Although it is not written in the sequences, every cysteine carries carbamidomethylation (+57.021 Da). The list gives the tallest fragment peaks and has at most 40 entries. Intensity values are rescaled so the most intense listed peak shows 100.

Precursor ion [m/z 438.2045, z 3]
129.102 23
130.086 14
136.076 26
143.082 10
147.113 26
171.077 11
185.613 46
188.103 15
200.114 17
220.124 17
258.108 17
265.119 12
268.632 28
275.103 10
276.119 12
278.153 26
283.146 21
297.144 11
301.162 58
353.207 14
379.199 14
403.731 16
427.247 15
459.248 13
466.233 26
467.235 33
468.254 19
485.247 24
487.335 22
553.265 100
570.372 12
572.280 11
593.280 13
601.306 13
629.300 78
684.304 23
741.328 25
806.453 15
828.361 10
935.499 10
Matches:
1) (carb)-RTPSSGMSSTMK: 90%
PTMs: carbamylation on the N-terminus
Calculated mass: 1311.5911 Da
Precursor error: +0.4 ppm
Neutral mass: 1311.592 Da
Marked peaks: 147.113: y1+ +K, 278.153: y2+ +M, 379.199: y3+ +T, 466.233: y4+ +S, 553.265: y5+ +S, 684.304: y6+ +M, 741.328: y7+ +G, 828.361: y8+ +S, 200.114: b1+ +(carb)-R, 301.162: b2+ +T, 485.247: b4+ +PS, 572.280: b5+ +S, 629.300: b6+ +G, 129.102: y1-H2O+, 130.086: y1-NH3+, 467.235: b4-H2O+, 601.306: a6+, 258.108: internal SST-H2O, 276.119: internal SST

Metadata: The peptides result from digestion with trypsin. MS2 spectra: HCD, acquired on Orbitrap Exploris 480.